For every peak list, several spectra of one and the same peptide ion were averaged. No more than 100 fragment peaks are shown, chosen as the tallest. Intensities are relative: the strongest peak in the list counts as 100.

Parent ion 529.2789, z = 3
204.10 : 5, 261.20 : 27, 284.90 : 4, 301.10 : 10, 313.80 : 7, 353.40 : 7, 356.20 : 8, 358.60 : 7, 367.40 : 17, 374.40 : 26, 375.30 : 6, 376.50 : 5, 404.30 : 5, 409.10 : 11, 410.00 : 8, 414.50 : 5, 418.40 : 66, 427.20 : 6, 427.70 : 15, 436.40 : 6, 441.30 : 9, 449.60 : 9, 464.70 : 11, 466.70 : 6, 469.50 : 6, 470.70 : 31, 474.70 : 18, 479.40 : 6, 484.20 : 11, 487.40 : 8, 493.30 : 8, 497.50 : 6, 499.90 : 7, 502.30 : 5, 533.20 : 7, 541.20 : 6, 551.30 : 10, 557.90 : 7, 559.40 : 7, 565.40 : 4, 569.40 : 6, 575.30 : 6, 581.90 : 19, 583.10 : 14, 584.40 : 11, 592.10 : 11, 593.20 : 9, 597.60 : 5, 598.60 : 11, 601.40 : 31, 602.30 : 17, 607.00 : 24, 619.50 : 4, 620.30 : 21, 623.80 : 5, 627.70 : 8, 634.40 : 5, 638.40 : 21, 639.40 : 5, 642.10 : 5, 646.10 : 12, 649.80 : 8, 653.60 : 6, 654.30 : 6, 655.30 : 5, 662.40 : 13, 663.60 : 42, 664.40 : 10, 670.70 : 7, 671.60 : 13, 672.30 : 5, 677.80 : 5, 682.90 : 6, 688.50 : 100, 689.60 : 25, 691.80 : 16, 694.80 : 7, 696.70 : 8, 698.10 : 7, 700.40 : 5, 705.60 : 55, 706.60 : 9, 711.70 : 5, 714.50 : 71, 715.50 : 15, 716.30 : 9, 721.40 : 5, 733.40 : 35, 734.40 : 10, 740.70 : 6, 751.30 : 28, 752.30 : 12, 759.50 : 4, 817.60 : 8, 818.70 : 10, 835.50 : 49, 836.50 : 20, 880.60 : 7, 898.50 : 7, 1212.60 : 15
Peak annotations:
- 204.10: y2+
- 261.20: y3+
- 367.40: b8-H2O++
- 374.40: y4+
- 375.30: y4+ isotope
- 404.30: b5+
- 418.40: y8++
- 474.70: y9++
- 487.40: y5+
- 493.30: b10++
- 551.30: b6+
- 584.40: y6-NH3+
- 592.10: y11++
- 601.40: y6+
- 607.00: b12++
- 620.30: b7-H2O+
- 638.40: b7+
- 639.40: b7+ isotope
- 663.60: b13++
- 682.90: b14-H2O++
- 688.50: y7+
- 689.60: y7+ isotope
- 691.80: b14++
- 705.60: y14-H2O++
- 714.50: y14++
- 733.40: b8-H2O+
- 734.40: b8-H2O+ isotope
- 751.30: b8+
- 752.30: b8+ isotope
- 835.50: y8+
- 836.50: y8+ isotope
- 898.50: b9+
- 1212.60: b12+
Call: SASSAFSLFSNLIGGK
Certainty: 99%
Formula: C71H112N18O23
Calculated monoisotopic mass: 1584.8148 Da
Share of listed intensity explained: 60%
Order not fixed by the main ion series: S1-A2, S3-A5, G15-K16

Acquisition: Species: Schizosaccharomyces pombe. Fragmentation was done with CID. Fragments were measured at unit resolution, so match them within 0.5 m/z.